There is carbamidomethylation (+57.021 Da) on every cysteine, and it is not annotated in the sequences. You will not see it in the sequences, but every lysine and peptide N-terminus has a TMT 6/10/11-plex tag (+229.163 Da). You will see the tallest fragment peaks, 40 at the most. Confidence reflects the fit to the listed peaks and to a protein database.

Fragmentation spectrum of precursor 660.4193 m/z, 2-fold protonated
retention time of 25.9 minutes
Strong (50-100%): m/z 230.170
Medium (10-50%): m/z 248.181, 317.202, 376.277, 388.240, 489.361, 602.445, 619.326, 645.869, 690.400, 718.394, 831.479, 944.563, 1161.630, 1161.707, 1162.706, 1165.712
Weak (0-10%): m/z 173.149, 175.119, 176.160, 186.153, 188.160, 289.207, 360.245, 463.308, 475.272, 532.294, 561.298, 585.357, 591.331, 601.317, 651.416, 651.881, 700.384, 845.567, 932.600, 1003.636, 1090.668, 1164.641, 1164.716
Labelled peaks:
ion	m/z
y1 +K	376.277
y2 +L	489.361
y3 +I	602.445
y6 +GSV	845.567
y7 +S	932.600
y8 +A	1003.636
b1 +S	317.202
b2 +A	388.240
b3 +S	475.272
b4 +G	532.294
b5 +S	619.326
b6 +V	718.394
b7 +I	831.479
b8 +L	944.563
b5-H2O	601.317
b6-H2O	700.384
a1	289.207
a2	360.245
a5	591.331
a6	690.400
parent-H2O++	651.416
tag ion	230.170
Candidates:
* SASGSVILK (secure)
Modified residues: only the fixed ones
Chemical formula: C53[13C]8H108N12[15N]2O17
Monoisotopic mass: 1318.8226 Da
Error: +1.1 ppm
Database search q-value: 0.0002
Observed mass: 1318.824 Da

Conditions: Sample species: Rattus norvegicus. Recorded for this sample: material: whole brain. Cleavage enzyme: trypsin. Instrument: Orbitrap Fusion (fragmentation by HCD).